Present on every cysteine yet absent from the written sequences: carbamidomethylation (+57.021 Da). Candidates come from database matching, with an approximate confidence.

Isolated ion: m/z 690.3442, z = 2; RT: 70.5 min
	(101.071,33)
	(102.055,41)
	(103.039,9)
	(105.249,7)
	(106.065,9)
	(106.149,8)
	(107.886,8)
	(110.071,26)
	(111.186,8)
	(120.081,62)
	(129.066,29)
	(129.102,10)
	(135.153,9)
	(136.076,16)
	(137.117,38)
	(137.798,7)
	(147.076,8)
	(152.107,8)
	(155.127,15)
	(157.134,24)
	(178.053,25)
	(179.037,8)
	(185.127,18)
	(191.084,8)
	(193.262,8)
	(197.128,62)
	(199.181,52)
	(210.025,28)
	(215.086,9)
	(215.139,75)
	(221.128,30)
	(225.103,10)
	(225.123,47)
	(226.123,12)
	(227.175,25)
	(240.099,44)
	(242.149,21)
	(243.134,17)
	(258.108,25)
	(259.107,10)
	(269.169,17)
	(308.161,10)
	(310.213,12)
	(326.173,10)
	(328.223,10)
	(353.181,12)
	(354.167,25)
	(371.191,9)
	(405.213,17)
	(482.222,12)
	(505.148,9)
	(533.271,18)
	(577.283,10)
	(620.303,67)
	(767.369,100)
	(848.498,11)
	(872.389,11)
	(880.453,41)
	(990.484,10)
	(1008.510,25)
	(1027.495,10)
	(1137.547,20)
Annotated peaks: 767.369 is y6 | 215.139 is a2 | 620.303 is y5 | 120.081 is imm. F | 225.123 is b2-H2O | 240.099 is int EQ-H2O | 880.453 is y7 | 102.055 is a1 | 101.071 is imm. Q | 354.167 is b3-H2O | 258.108 is int EQ | 1008.510 is y8 | 242.149 is y2 | 1137.547 is y9 | 533.271 is y4 | 185.127 is y1 | 405.213 is y3 | 243.134 is b2 | 136.076 is imm. Y | 482.222 is b4-H2O | 353.181 is int LEQ-H2O | 371.191 is int LEQ
Proposed sequence: ELEQLFSQYGR[Label:13C(6)15N(4)]
Assignment confidence: 0.99
Mods: a heavy SILAC label on R11
Theoretical neutral mass: 1378.6756 Da
Error: -1.3 ppm
Explained intensity: 54%
Precursor neutral mass: 1378.674 Da

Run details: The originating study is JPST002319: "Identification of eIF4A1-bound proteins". This sample is of Homo sapiens origin. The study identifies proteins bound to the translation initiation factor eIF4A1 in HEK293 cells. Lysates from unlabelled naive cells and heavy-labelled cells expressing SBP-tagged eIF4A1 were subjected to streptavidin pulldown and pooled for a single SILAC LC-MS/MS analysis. Experimental condition: strain: HEK293; material: cells; extract: streptavidin pulldown; silac mix: light naive cells vs heavy SBP-tagged eIF4A1-expressing cells. Proteins were subjected to digestion with trypsin. Mass spectrometer used: Q Exactive.